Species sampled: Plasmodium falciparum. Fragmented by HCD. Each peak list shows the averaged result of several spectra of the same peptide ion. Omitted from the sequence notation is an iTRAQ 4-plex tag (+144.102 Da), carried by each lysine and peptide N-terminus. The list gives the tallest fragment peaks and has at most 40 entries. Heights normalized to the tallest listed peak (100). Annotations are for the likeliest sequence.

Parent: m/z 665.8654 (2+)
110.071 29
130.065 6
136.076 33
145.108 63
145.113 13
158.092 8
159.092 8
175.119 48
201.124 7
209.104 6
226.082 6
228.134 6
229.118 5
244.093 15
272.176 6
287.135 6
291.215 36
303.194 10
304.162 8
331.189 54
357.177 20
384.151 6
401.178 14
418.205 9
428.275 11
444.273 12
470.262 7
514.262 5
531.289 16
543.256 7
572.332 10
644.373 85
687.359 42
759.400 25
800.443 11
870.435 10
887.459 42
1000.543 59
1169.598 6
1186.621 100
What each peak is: y1 at 175.119 | y2 at 304.162 | y3 at 418.205 | y4 at 531.289 | y5 at 644.373 | y6 at 759.400 | y7 at 887.459 | y8 at 1000.543 | b1 at 331.189 | b2 at 444.273 | b3 at 572.332 | b4 at 687.359 | b5 at 800.443 | y1-NH3 at 158.092 | y2-NH3 at 287.135 | y3-NH3 at 401.178 | y4-NH3 at 514.262 | y7-NH3 at 870.435 | a1 at 303.194 | int. DI-CO at 201.124 | int. LN at 228.134 | int. DI at 229.118 | int. QD at 244.093 | int. IQD at 357.177 | int. IQDI at 470.262 | W immonium at 159.092 | tag ion at 145.108
Plausible peptides:
1. WIQDILNER, near certain, 99%
Mods: only the fixed ones
Monoisotopic mass: 1329.7163 Da
Share of listed intensity explained: 70%
Residues whose order the peaks leave open: none